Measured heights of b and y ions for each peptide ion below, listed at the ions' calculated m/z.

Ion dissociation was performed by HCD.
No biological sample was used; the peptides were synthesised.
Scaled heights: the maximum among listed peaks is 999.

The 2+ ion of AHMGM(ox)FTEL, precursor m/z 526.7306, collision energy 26
	132.102=701 y1
	209.103=167 b2
	261.145=183 y2
	272.604=67 b5++
	340.144=104 b3
	346.138=41 b6++
	362.192=66 y3
	396.662=397 b7++
	397.165=187 b4
	461.183=152 b8++
	544.201=395 b5
	691.269=593 b6
	792.317=523 b7
	921.359=999 b8

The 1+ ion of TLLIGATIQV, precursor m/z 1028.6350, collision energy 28
	215.139=411 b2
	246.145=646 y2
	328.223=999 b3
	359.229=139 y3
	441.307=640 b4
	460.277=110 y4
	498.329=227 b5
	531.314=70 y5
	569.366=613 b6
	588.335=127 y6
	670.413=803 b7
	701.419=249 y7
	783.497=237 b8
	814.503=113 y8

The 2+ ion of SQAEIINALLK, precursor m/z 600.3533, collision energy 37
	147.113=109 y1
	216.098=999 b2
	260.197=173 y2
	287.135=277 b3
	373.281=132 y3
	416.178=73 b4
	444.318=140 y4
	529.262=16 b5
	558.361=238 y5
	671.445=283 y6
	784.529=186 y7
	827.426=4 b8
	913.572=131 y8
	984.609=273 y9

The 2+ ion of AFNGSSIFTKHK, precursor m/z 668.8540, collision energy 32
	147.113=497 y1
	219.113=755 b2
	284.172=789 y2
	333.156=175 b3
	390.177=88 b4
	412.267=316 y3
	502.780=86 y9++
	513.314=330 y4
	559.801=649 y10++
	633.336=387 y11++
	660.383=999 y5
	773.467=265 y6
	860.499=484 y7
	947.531=280 y8
	1004.552=742 y9
	1118.595=843 y10

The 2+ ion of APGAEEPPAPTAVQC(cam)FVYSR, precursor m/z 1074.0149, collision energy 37
	169.097=285 b2
	175.119=205 y1
	226.119=999 b3
	262.151=112 y2
	297.156=270 b4
	425.214=200 y3
	426.198=232 b5
	524.283=140 y4
	555.241=206 b6
	652.294=38 b7
	664.327=158 y11++
	671.351=129 y5
	699.845=33 y12++
	748.372=86 y13++
	749.346=44 b8
	796.898=498 y14++
	820.384=51 b9
	831.382=185 y6
	959.440=250 y7
	961.459=24 y17++
	1058.509=176 y8
	1129.546=177 y9
	1230.594=105 y10
	1327.646=827 y11
	1398.683=184 y12
	1495.736=464 y13
	1592.789=814 y14
	1721.832=47 y15
	1722.816=57 b17
	1850.874=21 y16

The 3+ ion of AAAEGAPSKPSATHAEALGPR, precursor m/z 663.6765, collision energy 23
	143.081=63 b2
	214.119=84 b3
	272.172=7 y2
	329.193=33 y3
	343.161=77 b4
	400.183=65 b5
	425.730=76 y8++
	442.277=21 y4
	471.220=182 b6
	476.254=24 y9++
	513.314=29 y5
	603.815=79 y12++
	638.818=82 b14++
	642.357=71 y6
	655.305=33 b8
	667.862=34 y13++
	674.336=81 b15++
	711.378=31 y14++
	713.394=114 y7
	738.857=35 b16++
	759.905=999 y15++
	774.376=31 b17++
	795.423=115 y16++
	823.934=458 y17++
	830.918=37 b18++
	850.453=28 y8
	888.455=141 y18++
	923.974=114 y19++
	1038.521=7 b12
	1139.569=30 b13
	1206.623=38 y12

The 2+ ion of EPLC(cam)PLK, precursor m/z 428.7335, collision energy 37
	147.113=603 y1
	227.103=10 b2
	259.144=7 y4++
	260.197=359 y2
	357.250=999 y3
	364.212=30 y6++
	517.280=331 y4
	630.364=133 y5
	727.417=7 y6

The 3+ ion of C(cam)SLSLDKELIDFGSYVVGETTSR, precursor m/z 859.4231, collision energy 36
	175.119=372 y1
	248.070=178 b2
	361.154=189 b3
	464.246=181 y4
	593.289=65 y5
	637.818=72 b11++
	650.310=833 y6
	749.379=999 y7
	848.447=523 y8
	933.435=93 b8
	1011.511=210 y9
	1046.519=176 b9
	1098.543=200 y10
	1155.564=227 y11
	1159.603=82 b10
	1274.630=99 b11
	1417.659=70 y13